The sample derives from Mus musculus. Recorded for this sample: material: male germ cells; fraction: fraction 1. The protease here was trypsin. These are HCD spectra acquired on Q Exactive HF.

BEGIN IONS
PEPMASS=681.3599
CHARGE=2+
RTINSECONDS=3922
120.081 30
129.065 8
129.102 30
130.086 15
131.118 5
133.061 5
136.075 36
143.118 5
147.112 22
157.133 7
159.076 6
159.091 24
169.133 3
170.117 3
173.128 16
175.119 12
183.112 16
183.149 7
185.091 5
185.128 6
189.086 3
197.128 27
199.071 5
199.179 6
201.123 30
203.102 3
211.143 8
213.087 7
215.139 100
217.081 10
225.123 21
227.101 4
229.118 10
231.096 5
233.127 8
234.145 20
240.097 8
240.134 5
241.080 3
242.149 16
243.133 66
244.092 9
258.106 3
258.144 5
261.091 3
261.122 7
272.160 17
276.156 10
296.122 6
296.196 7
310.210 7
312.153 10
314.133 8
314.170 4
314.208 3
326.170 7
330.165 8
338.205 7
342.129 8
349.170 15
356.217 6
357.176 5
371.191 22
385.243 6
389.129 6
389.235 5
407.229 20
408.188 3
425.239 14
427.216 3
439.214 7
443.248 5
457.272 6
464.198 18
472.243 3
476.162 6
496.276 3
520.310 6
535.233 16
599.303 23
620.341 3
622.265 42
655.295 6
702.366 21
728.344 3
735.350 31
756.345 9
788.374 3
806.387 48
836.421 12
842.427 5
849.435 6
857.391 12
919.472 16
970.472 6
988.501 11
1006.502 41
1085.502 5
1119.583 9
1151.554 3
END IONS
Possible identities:
1. ELISLALSADDSK, probability 99%
Theoretical neutral mass: 1360.7086 Da
Explained intensity: 54%
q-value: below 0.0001
Measured neutral mass: 1360.705 Da
Fragment matches:
m/z 147.112: y_1
m/z 234.145: y_2
m/z 349.170: y_3
m/z 464.198: y_4
m/z 535.233: y_5
m/z 622.265: y_6
m/z 735.350: y_7
m/z 806.387: y_8
m/z 919.472: y_9
m/z 1006.502: y_10
m/z 1119.583: y_11
m/z 243.133: b_2
m/z 356.217: b_3
m/z 443.248: b_4
m/z 129.102: y_1-H2O
m/z 130.086: y_1-NH3
m/z 788.374: y_8-H2O
m/z 988.501: y_10-H2O
m/z 225.123: b_2-H2O
m/z 338.205: b_3-H2O
m/z 425.239: b_4-H2O
m/z 215.139: a_2
m/z 157.133: int LA-CO
m/z 159.076: int SA
m/z 173.128: int IS-CO
m/z 183.112: int IS-H2O
m/z 185.128: int LA
m/z 201.123: int IS
m/z 272.160: int SLA
m/z 296.196: int LIS-H2O
m/z 314.208: int LIS
m/z 385.243: int ISLA
m/z 389.129: int SADD